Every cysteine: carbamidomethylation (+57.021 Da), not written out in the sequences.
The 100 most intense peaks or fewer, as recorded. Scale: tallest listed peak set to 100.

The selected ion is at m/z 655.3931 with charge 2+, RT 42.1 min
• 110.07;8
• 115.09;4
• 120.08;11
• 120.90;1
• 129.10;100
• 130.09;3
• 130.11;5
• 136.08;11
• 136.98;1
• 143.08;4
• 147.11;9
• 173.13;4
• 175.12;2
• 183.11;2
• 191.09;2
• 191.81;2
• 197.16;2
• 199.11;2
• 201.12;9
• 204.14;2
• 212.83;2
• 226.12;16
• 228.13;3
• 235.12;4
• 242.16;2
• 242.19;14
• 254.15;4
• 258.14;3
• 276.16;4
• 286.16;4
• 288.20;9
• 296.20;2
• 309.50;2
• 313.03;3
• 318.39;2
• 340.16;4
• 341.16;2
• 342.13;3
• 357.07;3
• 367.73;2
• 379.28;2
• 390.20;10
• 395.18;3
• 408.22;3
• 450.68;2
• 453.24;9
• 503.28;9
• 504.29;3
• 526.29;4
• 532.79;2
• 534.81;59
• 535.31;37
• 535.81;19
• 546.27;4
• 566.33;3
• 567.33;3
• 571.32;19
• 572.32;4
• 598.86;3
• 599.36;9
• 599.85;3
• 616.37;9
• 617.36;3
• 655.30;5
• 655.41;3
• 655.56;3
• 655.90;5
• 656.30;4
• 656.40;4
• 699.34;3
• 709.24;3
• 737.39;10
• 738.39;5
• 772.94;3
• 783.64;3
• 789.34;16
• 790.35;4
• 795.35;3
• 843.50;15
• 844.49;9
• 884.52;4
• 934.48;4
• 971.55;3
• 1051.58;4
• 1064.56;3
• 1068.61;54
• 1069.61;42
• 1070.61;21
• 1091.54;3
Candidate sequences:
  LKPQNLLINEK 90%
Mods: none
Elemental formula: C59H104N16O17
Theoretical neutral mass: 1308.7765 Da
Mass error: -3.7 ppm
Share of listed intensity explained: 60%
From protein: Cyclin-dependent kinase 17 (CDK17, Q00537)
Taxon: Homo sapiens
Neutral mass: 1308.772 Da
Residues whose order the peaks leave open: N5-L6
Peak annotations:
129.10	y1-H2O
130.09	y1-NH3
130.11	y1-H2O isotope
147.11	y1
242.19	b2
258.14	y2-H2O
276.16	y2
340.16	internal PQN
390.20	y3
503.28	y4
504.29	y4 isotope
526.29	y9-NH3++
534.81	y9++
535.31	y9++ isotope
535.81	y9++ 2nd isotope
566.33	internal PQNLL
598.86	y10++
616.37	y5
843.50	y7
971.55	y8
1051.58	y9-NH3
1068.61	y9
1069.61	y9 isotope
1070.61	y9 2nd isotope

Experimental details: The origin of the sample is Homo sapiens. Fragmentation | HCD.